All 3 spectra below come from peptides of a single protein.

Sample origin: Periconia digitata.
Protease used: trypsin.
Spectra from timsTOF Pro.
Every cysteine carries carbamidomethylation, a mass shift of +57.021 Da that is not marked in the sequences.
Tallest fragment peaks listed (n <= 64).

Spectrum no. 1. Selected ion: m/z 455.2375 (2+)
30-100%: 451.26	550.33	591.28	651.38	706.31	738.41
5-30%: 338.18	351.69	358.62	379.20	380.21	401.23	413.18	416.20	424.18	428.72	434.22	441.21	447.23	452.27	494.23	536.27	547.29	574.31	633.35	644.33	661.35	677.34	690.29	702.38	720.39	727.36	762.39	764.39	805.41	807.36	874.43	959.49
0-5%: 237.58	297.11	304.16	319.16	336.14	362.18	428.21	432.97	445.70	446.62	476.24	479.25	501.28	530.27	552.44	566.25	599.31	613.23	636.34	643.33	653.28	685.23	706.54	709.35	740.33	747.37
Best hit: GNSTVLYR
Assignment confidence: 99%
Other candidates: n/a
Peak labels: 338.18: y2, 441.21: b5-H2O, 451.26: y3, 550.33: y4, 651.38: y5, 720.39: y6-H2O, 738.41: y6

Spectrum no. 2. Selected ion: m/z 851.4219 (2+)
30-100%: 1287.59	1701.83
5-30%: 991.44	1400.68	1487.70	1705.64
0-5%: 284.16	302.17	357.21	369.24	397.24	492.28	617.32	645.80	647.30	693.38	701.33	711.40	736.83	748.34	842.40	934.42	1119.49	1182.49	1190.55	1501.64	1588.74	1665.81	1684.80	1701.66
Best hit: ITSLPAQGWTEDEVR
Assignment confidence: 99%
Other candidates: n/a
Peak labels: 284.16: b3-H2O, 302.17: b3, 397.24: b4-H2O, 647.30: y5, 693.38: b7-H2O, 711.40: b7, 748.34: y6, 842.40: precursor-H2O++, 934.42: y7, 991.44: y8, 1119.49: y9, 1190.55: y10, 1287.59: y11, 1400.68: y12, 1487.70: y13, 1588.74: y14, 1701.83: precursor

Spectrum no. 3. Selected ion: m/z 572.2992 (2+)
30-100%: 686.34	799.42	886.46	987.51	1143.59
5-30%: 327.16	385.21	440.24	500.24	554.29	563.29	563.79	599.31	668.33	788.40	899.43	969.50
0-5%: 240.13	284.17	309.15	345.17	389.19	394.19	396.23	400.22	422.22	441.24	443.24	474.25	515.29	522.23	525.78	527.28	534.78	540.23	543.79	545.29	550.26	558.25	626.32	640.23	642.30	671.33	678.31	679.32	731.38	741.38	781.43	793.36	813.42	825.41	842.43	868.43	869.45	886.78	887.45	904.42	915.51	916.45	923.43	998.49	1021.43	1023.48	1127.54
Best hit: GVTSISVDTHK
Assignment confidence: 99%
Other candidates: n/a
Peak labels: 284.17: y2, 327.16: b4-H2O, 385.21: y3, 400.22: y7++, 440.24: b5-H2O, 500.24: y4, 527.28: b6-H2O, 534.78: y10-H2O++, 543.79: y10++, 545.29: b6, 563.29: precursor-H2O++, 563.79: precursor-NH3++, 599.31: y5, 668.33: y6-H2O, 686.34: y6, 741.38: b8-H2O, 781.43: y7-H2O, 799.42: y7, 842.43: b9-H2O, 868.43: y8-H2O, 886.46: y8, 969.50: y9-H2O, 987.51: y9, 1143.59: precursor

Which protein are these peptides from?
sphinganine-1-phosphate aldolase (PDIGIT_LOCUS12301, A0A9W4XP37).

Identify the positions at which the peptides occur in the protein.
ITSLPAQGWTEDEVR (114-128), GVTSISVDTHK (346-356), GNSTVLYR (363-370).

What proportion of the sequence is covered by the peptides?
The covered part amounts to 34 of 568 residues (6%).